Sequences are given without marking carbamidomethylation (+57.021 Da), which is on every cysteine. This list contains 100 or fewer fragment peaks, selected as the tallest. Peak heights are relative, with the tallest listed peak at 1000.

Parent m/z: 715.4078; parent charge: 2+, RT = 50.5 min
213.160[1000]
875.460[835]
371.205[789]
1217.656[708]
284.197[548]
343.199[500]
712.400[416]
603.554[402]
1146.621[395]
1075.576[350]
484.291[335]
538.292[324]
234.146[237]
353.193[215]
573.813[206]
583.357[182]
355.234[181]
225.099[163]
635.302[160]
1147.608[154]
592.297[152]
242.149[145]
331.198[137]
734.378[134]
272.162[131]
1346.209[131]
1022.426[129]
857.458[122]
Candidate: IVAAK[Lactyl]YEVIHSK (75%)
Observed mass: 1428.801 Da
Peak identities:
mz,ion
213.160,b2
225.099,int HS
234.146,y2
242.149,int VAA
272.162,int AK[Lactyl]
284.197,b3
343.199,int AAK[Lactyl]
353.193,y3-18
355.234,b4
371.205,y3
484.291,y4
538.292,y8^2
573.813,y9^2
583.357,y5
592.297,int K[Lactyl]YEV
712.400,y6
857.458,y7-18
875.460,y7
1075.576,y8
1146.621,y9
1217.656,y10

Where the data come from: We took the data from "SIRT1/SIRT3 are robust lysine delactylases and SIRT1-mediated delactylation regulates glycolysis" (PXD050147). Source species: Homo sapiens. Experimental condition: strain: HepG2; material: cells; health: hepatoblastoma; genotype: SIRT1 knockout; extract: lysine lactylation peptide enrichment (pan anti-Kla). Proteins were proteolysed with trypsin. Spectra from Q Exactive HF, fragmentation method HCD.